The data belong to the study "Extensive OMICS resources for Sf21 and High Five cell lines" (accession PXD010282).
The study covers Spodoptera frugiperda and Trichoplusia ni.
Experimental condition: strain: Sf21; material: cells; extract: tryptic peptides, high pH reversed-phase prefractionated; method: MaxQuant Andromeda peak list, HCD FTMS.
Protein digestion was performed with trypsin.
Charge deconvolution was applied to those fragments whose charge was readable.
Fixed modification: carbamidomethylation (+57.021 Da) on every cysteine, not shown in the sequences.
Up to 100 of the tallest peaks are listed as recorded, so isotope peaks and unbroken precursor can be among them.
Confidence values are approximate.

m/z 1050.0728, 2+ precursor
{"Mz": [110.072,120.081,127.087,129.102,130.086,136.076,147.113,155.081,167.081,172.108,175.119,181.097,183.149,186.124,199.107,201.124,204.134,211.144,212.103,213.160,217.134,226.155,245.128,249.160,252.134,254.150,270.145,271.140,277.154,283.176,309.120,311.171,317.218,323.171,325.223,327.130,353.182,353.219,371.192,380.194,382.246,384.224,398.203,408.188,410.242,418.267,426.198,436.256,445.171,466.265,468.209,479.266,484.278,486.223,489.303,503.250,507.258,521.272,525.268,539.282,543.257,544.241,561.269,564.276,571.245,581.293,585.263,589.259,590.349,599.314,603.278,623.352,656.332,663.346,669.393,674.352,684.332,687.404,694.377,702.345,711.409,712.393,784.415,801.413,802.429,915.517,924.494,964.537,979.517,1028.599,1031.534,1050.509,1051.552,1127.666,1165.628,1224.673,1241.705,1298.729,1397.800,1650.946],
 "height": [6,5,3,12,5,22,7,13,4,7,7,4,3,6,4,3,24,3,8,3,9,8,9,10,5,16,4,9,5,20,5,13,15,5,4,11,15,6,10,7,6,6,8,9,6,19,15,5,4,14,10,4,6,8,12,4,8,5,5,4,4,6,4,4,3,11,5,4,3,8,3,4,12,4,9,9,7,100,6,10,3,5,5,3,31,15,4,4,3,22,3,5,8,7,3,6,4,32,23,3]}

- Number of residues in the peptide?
  Peptide length = 21 residues.

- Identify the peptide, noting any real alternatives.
  - LYDGPGVVGNVLIDPTATIGK, probability 99%

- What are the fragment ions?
  127.087 is internal-GP-28; 129.102 is y1-18; 130.086 is y1-17; 136.076 is immonium Y; 147.113 is y1; 155.081 is internal-GP; 181.097 is internal-PT-18; 186.124 is y2-18; 199.107 is internal-PT; 204.134 is y2; 212.103 is internal-GPG; 213.160 is internal-VL; 249.160 is a2; 252.134 is internal-PTA-18; 254.150 is internal-PGV; 270.145 is internal-PTA; 271.140 is internal-VGN; 277.154 is b2; 311.171 is internal-GPGV; 317.218 is y3; 327.130 is internal-DGPG; 353.219 is internal-PGVV; 371.192 is internal-PTAT; 384.224 is internal-GNVL; 410.242 is internal-PGVVG; 418.267 is y4; 484.278 is internal-PTATI; 489.303 is y5; 585.263 is b6-18; 590.349 is y6; 603.278 is b6; 669.393 is y7-18; 674.352 is a7; 684.332 is b7-18; 687.404 is y7; 702.345 is b7; 784.415 is y8-18; 801.413 is b8; 802.429 is y8; 915.517 is y9; 1028.599 is y10; 1127.666 is y11; 1224.673 is y12-17; 1241.705 is y12; 1298.729 is y13; 1397.800 is y14; 1650.946 is y17

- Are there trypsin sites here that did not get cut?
  Missed cleavages: none.